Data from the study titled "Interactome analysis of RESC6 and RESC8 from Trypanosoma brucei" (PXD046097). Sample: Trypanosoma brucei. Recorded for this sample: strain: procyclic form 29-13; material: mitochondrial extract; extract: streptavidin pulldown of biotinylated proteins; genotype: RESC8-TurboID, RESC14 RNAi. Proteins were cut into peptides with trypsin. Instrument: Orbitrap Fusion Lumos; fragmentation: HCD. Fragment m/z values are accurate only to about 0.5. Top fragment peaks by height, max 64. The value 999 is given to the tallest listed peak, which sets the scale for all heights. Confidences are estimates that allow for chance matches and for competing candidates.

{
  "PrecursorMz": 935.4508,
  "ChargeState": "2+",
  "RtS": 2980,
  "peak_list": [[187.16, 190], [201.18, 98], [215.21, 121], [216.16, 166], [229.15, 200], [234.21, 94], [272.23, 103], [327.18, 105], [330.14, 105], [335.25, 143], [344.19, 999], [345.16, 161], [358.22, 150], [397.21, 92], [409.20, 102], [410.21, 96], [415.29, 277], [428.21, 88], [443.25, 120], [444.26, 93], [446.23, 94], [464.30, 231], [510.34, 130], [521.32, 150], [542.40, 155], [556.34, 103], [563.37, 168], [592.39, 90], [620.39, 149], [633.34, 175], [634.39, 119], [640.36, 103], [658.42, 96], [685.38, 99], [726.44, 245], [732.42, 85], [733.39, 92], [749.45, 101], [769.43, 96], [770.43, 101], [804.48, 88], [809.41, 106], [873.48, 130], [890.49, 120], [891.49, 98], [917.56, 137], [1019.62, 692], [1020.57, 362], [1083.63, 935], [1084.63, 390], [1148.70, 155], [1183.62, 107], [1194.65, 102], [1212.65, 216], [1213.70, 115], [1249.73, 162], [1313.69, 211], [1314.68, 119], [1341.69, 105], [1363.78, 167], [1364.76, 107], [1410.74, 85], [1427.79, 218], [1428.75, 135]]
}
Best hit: LDDVNTEPLM[Oxidation]YVETSK (near certain, 99%)
Elemental formula: C80H128N18O31S | Calculated mass: 1868.8714 Da | Intensity explained: 53% | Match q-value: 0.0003 | Protein match: Uncharacterized protein (Tb11.39.0010, Q386X1) | Location: 47-62 | Species: Trypanosoma brucei | Precursor neutral mass: 1868.887 Da | Residues whose order the peaks leave open: L1-D2, P8-L9, S15-K16
Explained peaks:
234.21,y2
335.25,y3
464.30,y4
563.37,y5
726.44,y6
873.48,y7
1083.63,y9
542.40,y9^2+
1212.65,y10
1313.69,y11
1427.79,y12
229.15,b2
344.19,b3
443.25,b4
658.42,b6
216.16,y2-H2O
1194.65,y10-H2O
1410.74,y12-NH3
640.36,b6-H2O
769.43,b7-H2O
770.43,b7-NH3
201.18,a2
415.29,a4
1084.63,y9 iso1
1213.70,y10 iso1
1314.68,y11 iso1
1428.75,y12 iso1